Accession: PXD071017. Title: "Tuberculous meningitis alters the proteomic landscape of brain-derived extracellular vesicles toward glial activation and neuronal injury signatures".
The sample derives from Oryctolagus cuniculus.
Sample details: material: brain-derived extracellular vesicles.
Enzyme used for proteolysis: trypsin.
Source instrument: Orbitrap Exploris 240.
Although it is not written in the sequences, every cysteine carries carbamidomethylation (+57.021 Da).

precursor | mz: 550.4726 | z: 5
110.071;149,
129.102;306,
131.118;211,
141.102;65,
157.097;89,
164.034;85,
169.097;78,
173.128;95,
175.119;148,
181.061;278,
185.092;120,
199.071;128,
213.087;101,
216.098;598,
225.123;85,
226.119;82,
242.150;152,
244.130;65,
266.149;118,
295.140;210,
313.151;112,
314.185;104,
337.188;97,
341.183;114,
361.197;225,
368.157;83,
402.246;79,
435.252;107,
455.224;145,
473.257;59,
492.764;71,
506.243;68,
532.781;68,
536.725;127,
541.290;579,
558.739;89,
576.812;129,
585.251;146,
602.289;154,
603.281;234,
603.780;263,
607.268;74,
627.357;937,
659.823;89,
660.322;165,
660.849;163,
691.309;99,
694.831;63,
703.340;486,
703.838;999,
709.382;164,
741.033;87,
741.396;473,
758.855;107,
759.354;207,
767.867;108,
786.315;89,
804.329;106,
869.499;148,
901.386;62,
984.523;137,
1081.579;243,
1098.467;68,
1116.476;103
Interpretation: SQPSQPSDHHETPPAAPDKNPQNIR
Assignment confidence: 0.90
PTMs: none
Formula: C115H178N38O41
Theoretical neutral mass: 2747.3012 Da
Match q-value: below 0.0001
Taxon: Oryctolagus cuniculus
Residues whose order the peaks leave open: S1-Q2, S4-Q5, P6-T12, P14-A15, P21-Q22, N23-I24
What each peak is: 110.07: immonium H; 141.10: PA-CO internal; 157.10: PS-CO internal; 169.10: PA internal; 175.12: y1; 185.09: PS internal; 199.07: b2-NH3; 213.09: PD internal; 216.10: b2; 226.12: QP internal; 244.13: DK internal; 266.15: PPA internal; 295.14: b3-H2O; 313.15: b3; 314.19: y5++; 337.19: PPAA internal; 341.18: PDK internal; 361.20: y9+++; 368.16: HET internal; 402.25: y3; 435.25: y7++; 455.22: PDKN internal; 473.26: y13+++; 492.76: y8++; 532.78: y9-NH3++; 541.29: y9++; 576.81: y10++; 627.36: y5; 660.85: y12++; 709.38: y13++; 741.03: y20+++; 741.40: y6; 869.50: y7; 984.52: y8; 1081.58: y9